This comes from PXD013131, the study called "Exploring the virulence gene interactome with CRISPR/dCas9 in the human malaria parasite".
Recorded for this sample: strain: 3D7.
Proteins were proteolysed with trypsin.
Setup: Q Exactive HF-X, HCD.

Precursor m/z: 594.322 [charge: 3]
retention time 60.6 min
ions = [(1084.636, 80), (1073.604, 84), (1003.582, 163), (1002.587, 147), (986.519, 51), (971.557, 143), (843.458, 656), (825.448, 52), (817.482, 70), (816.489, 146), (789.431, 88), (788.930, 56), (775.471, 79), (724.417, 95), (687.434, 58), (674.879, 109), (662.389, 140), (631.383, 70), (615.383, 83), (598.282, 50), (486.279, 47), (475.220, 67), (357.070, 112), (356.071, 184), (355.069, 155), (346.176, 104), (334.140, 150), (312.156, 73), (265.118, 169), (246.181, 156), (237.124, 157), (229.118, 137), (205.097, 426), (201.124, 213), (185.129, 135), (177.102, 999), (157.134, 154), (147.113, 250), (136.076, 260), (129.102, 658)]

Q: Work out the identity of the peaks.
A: y1 = 147.113, y2 = 246.181, y6 = 631.383, y8 = 843.458, y9 = 971.557, y9^2 = 486.279, y10 = 1084.636, y12^2 = 674.879, y13^2 = 724.417, y14^2 = 788.930, b2 = 205.097, b3 = 334.140, y1-18 = 129.102, y8-18 = 825.448, a2 = 177.102, int VT = 201.124, int EV = 229.118, int TY-28 = 237.124, int TY = 265.118, int PDTNGL = 598.282, immonium Y = 136.076, y14^2 M+1 = 789.431

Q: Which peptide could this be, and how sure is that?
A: GFEVTYLKPDTNGLVK
Estimated confidence: 99%
Other candidates: none found

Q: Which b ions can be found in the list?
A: b2 and b3.